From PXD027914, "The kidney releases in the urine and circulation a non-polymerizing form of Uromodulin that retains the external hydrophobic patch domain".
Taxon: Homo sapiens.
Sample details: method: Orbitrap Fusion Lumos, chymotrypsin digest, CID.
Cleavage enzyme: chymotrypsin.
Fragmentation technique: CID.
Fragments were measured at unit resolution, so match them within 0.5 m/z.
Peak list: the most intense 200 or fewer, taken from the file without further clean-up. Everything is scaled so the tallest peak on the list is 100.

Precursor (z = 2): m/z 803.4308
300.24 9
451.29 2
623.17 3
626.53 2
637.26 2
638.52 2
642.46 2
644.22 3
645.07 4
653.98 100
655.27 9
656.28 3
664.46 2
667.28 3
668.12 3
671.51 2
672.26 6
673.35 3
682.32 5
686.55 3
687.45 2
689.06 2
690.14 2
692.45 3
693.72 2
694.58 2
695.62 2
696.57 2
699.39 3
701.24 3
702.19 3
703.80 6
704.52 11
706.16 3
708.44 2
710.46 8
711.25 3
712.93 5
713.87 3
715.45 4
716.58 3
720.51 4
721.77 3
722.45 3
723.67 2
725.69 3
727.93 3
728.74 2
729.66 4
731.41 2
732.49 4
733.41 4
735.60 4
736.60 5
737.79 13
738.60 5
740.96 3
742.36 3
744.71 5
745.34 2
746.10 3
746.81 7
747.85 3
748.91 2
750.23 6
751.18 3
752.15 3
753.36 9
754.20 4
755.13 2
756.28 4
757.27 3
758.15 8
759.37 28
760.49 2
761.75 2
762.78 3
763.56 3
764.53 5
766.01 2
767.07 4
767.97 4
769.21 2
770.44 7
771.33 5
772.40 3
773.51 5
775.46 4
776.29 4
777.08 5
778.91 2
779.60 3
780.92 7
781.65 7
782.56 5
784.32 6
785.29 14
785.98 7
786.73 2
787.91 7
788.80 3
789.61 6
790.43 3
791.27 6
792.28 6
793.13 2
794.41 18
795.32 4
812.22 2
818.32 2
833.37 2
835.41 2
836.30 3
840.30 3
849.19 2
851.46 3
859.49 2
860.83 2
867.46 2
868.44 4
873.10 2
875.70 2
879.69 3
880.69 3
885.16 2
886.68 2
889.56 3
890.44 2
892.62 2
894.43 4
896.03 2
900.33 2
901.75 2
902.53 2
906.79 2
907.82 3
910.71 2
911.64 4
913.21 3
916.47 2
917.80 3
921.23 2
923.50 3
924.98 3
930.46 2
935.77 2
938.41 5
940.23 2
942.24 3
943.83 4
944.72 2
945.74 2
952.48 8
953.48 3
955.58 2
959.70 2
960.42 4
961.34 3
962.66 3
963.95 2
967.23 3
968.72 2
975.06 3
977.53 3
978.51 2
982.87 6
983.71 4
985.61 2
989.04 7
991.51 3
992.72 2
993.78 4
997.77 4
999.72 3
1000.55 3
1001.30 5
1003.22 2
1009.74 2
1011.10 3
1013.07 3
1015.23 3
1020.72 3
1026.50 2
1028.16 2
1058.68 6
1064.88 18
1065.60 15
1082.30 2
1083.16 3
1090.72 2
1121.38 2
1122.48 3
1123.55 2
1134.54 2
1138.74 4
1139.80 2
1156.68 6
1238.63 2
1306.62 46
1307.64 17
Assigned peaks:
300.24: b2
653.98: y12++
737.79: y13-H2O++
794.41: prec-H2O++
868.44: b8
952.48: y8
953.48: y8 13C
1065.60: y9
1306.62: y12
1307.64: y12 13C
Sequence: IWPSGITIDFLTDK
Match probability: 0.35
Runners-up: something unlisted (0.65)